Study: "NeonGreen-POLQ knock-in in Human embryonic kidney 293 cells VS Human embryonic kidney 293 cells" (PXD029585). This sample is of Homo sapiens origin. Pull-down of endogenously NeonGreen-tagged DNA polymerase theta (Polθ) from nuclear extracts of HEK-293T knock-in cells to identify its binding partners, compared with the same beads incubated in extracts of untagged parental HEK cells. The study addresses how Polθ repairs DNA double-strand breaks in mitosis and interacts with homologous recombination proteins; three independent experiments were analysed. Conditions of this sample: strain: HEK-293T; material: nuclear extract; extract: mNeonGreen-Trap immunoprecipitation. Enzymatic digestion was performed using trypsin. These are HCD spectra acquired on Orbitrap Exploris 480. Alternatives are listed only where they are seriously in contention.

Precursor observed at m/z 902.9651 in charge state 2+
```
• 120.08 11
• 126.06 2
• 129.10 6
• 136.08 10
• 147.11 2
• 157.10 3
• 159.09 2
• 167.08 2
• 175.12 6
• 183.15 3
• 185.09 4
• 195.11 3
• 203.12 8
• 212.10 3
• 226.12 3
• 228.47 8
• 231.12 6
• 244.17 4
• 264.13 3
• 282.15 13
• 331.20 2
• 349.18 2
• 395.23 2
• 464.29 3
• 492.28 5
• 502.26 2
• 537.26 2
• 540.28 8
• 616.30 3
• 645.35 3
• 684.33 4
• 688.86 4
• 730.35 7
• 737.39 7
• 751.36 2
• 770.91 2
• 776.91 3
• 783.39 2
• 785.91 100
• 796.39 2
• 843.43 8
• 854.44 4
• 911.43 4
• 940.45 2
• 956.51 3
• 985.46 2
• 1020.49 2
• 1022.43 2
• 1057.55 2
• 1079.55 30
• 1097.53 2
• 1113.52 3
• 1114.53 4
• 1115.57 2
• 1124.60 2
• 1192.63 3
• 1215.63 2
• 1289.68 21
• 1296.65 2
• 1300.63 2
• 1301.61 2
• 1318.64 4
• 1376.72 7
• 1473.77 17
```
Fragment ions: y1+ (175.12); y3+ (349.18); y5+ (537.26); y6+ (684.33); y7+ (783.39); y8+ (854.44); y10+ (1079.55); y10++ (540.28); y11+ (1192.63); y12+ (1289.68); y12++ (645.35); y13+ (1376.72); y13++ (688.86); y14+ (1473.77); y14++ (737.39); y15++ (785.91); y15-H2O++ (776.91); internal SP-CO (157.10); internal SP-H2O (167.08); internal SP (185.09); internal PP (195.11); internal PQ (226.12); internal SPP-H2O (264.13); internal SPP (282.15); internal PSPL (395.23); internal PPSPL (492.28); imm F (120.08)
Top hit: FSPPSPLPQAVFSTSSR - 99%
Mods: none
Theoretical neutral mass: 1803.9155 Da
Error: +0.1 ppm
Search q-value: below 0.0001
Organism: Homo sapiens